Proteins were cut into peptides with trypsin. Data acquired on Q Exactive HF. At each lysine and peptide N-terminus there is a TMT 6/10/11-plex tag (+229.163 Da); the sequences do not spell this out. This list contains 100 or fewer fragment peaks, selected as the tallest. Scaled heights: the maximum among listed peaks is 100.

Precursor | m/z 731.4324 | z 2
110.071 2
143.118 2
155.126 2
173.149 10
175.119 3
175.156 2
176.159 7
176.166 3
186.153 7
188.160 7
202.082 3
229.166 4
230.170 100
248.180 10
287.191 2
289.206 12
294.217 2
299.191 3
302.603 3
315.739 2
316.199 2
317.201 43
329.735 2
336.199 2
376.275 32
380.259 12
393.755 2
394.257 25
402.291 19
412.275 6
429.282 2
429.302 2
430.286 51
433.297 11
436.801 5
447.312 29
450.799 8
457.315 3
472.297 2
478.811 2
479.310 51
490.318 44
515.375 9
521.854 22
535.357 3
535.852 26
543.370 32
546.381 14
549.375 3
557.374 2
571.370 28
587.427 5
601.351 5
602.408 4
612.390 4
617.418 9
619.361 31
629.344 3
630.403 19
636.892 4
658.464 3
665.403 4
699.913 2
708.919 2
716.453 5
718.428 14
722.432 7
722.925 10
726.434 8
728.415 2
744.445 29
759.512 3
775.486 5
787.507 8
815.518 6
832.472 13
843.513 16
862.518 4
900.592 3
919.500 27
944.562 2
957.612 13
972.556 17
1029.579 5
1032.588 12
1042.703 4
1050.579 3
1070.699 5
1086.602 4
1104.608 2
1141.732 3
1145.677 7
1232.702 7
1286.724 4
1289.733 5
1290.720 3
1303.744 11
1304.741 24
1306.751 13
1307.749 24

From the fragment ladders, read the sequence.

Charge 2+ and m/z 731.4324 put the neutral mass of the precursor at 1460.850 Da.

Stepping through the y ions from the C-terminus, beginning from water plus a proton (19.018):
y1 376.275: +357.257 = K(+229.16)
y2 433.297: +57.022 = G
y3 490.318: +57.021 = G
y4 619.361: +129.043 = E
y5 718.428: +99.067 = V
y6 832.472: +114.044 = N
y7 919.500: +87.028 = S
y8 1032.588: +113.088 = L/I
y9 1145.677: +113.089 = L/I
Spacing between the final y ion and MH+: 316.18 = S with the terminal +229.16

We read the b series from the N-terminus, starting from a proton (1.007):
b1 317.201: +316.194 = S with the terminal +229.16
b2 430.286: +113.085 = L/I
b3 543.370: +113.084 = L/I
b4 630.403: +87.033 = S
b5 744.445: +114.042 = N
b6 843.513: +99.068 = V
b7 972.556: +129.043 = E
b8 1029.579: +57.023 = G
b9 1086.602: +57.023 = G
What remains between the final b ion and the whole peptide (MH+, less water)? 357.24 = K(+229.16)

SLLSNVEGGK is the matched peptide, and its calculated mass is 1460.860 Da. The masses do not tell L from I, so that choice is not read from the ladders.

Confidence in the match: confident
Peaks accounted for: [(202.082, "int(SN)"), (230.170, "intact tag"), (289.206, "a1+"), (317.201, "b1+"), (376.275, "y1+"), (402.291, "a2+"), (412.275, "b2-H2O+"), (430.286, "b2+"), (433.297, "y2+"), (490.318, "y3+"), (515.375, "a3+"), (543.370, "b3+"), (601.351, "y4-H2O+"), (602.408, "a4+"), (612.390, "b4-H2O+"), (619.361, "y4+"), (630.403, "b4+"), (716.453, "a5+"), (718.428, "y5+"), (722.432, "precursor-H2O++"), (722.925, "precursor-NH3++"), (726.434, "b5-H2O+"), (744.445, "b5+"), (815.518, "a6+"), (832.472, "y6+"), (843.513, "b6+"), (919.500, "y7+"), (944.562, "a7+"), (972.556, "b7+"), (1029.579, "b8+"), (1032.588, "y8+"), (1086.602, "b9+"), (1145.677, "y9+")]
Further peaks fit a co-eluting peptide: KAEIGIAMGSGTAVAK/3 at m/z 731.10, with y2+ 447.312, y3+ 546.381, y4+ 617.418, b2+ 658.464, y6+ 775.486, b3+ 787.507, y7+ 862.518, b4+ 900.592, b5+ 957.612, y9+ 1050.579, b6+ 1070.699, b7+ 1141.732